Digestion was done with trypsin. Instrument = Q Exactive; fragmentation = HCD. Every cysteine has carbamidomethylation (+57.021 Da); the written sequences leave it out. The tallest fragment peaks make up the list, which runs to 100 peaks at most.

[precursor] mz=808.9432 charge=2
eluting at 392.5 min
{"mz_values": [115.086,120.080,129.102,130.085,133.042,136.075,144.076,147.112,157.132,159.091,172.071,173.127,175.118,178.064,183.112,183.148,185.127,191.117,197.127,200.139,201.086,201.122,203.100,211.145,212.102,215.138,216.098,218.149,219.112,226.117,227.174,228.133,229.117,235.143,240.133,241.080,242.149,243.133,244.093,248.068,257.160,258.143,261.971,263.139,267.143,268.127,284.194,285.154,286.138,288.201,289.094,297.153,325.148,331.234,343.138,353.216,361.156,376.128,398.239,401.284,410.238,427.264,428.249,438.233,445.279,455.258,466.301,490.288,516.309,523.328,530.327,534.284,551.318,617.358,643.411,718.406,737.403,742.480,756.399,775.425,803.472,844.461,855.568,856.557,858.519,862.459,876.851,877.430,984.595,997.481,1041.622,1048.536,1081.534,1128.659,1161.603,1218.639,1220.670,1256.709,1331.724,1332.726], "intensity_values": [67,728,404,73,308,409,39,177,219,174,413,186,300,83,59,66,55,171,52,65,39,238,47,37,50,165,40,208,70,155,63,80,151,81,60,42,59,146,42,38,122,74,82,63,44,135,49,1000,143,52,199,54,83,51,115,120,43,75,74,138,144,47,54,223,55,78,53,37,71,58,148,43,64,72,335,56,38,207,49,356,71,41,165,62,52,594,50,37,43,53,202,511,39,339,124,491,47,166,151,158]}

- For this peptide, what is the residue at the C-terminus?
  R (arginine).

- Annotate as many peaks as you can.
  y1 +R = 175.118 | y2 +I = 288.201 | y3 +L = 401.284 | y4 +E = 530.327 | y5 +L = 643.411 | y6 +V = 742.480 | y7 +L = 855.568 | y8 +E = 984.595 | y9 +G = 1041.622 | y10 +S = 1128.659 | y11 +Q = 1256.709 | b2 +LS = 201.122 | b3 +C = 361.156 | b2-H2O = 183.112 | b3-H2O = 343.138 | a2 = 173.127 | immonium C(cam) = 133.042

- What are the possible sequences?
  LSCQSGELVLELIR
Reliability: 90%
Close rivals: none found
Probably co-isolated: NGLLGLWSGTTANLAK, 2+, precursor 808.44. Ions: y1 = 147.112 | b2 = 172.071 | y2 = 218.149 | b3 = 285.154 | y3 = 331.234 | b4 = 398.239 | b5 = 455.258 | y5 = 516.309 | y6 = 617.358 | y7 = 718.406 | y8 = 775.425 | y9 = 862.459 | y10 = 1048.536 | y12 = 1218.639 | y13 = 1331.724